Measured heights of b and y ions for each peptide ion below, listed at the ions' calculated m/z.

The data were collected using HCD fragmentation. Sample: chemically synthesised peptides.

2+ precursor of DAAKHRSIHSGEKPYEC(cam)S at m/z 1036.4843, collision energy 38
187.071,0.190 = b2+
266.081,0.350 = y2+
395.123,0.290 = y3+
508.773,0.160 = b9++
552.289,0.130 = b10++
558.186,0.080 = y4+
580.800,0.090 = b11++
645.321,0.320 = b12++
655.239,1.000 = y5+
679.363,0.210 = b6+
709.368,0.490 = b13++
757.895,0.180 = b14++
783.334,0.330 = y6+
839.426,0.120 = b15++
879.480,0.240 = b8+
903.948,0.290 = b16++
978.971,0.090 = y17++
1016.538,0.360 = b9+
1056.430,0.100 = y9+
1160.592,0.080 = b11+
1289.635,0.330 = b12+
1417.729,0.390 = b13+

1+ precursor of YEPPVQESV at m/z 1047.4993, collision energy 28
293.113,0.010 = b2+
462.219,0.010 = y4+
658.341,0.030 = y6+
714.346,0.040 = b6+
755.393,1.000 = y7+
843.388,0.030 = b7+
930.420,0.020 = b8+

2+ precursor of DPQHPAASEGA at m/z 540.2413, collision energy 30
147.076,1.000 = y2+
213.087,0.030 = b2+
276.119,0.070 = y3+
341.146,0.030 = b3+
359.169,0.060 = b7++
363.151,0.050 = y4+
402.685,0.130 = b8++
434.188,0.030 = y5+
467.207,0.120 = b9++
478.204,0.440 = b4+
482.728,0.080 = y10++
495.717,0.210 = b10++
575.257,0.050 = b5+
646.294,0.120 = b6+
717.331,0.420 = b7+
739.337,0.040 = y8+
804.363,0.320 = b8+
933.406,0.460 = b9+
990.428,0.110 = b10+

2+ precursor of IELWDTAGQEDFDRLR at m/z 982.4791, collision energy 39
175.119,0.280 = y1+
243.134,1.000 = b2+
288.203,0.240 = y2+
356.218,0.150 = b3+
444.304,0.280 = y3+
568.278,0.090 = y9++
603.797,0.080 = y10++
654.321,0.420 = y11++
657.324,0.030 = b5+
706.399,0.100 = y5+
711.834,0.040 = y12++
804.874,0.070 = y13++
821.426,0.050 = y6+
861.416,0.100 = y14++
925.937,0.040 = y15++
1206.586,0.030 = y10+
1405.627,0.080 = b12+

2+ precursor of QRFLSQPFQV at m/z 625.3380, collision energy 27
246.145,0.170 = y2+
285.167,0.030 = b2+
380.709,0.060 = b6++
393.213,0.020 = y3+
429.235,0.130 = b7++
432.235,0.010 = b3+
490.266,0.280 = y4+
502.769,0.090 = b8++
545.319,0.080 = b4+
566.799,0.080 = b9++
618.325,0.010 = y5+
632.352,0.080 = b5+
760.410,1.000 = b6+
1004.531,0.410 = b8+
1132.590,0.030 = b9+

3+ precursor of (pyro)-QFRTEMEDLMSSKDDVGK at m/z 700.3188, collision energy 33
147.113,0.210 = y1+
204.134,0.260 = y2+
303.203,0.260 = y3+
323.153,0.010 = b5++
331.179,0.010 = y6++
374.695,0.040 = y7++
415.209,0.050 = b3+
418.211,0.150 = y8++
453.195,0.030 = b7++
483.732,0.100 = y9++
510.708,0.030 = b8++
516.257,0.030 = b4+
533.257,0.140 = y5+
540.274,0.050 = y10++
597.787,0.010 = y11++
645.299,0.330 = b5+
661.352,0.080 = y6+
748.384,0.160 = y7+
776.340,0.250 = b6+
835.416,0.490 = y8+
841.363,0.050 = b14++
898.877,0.140 = b15++
905.382,0.130 = b7+
966.456,0.220 = y9+
1020.409,1.000 = b8+
1079.540,0.020 = y10+
1133.493,0.290 = b9+
1194.567,0.010 = y11+
1264.534,0.080 = b10+
1323.610,0.020 = y12+
1351.566,0.020 = b11+
1438.598,0.010 = b12+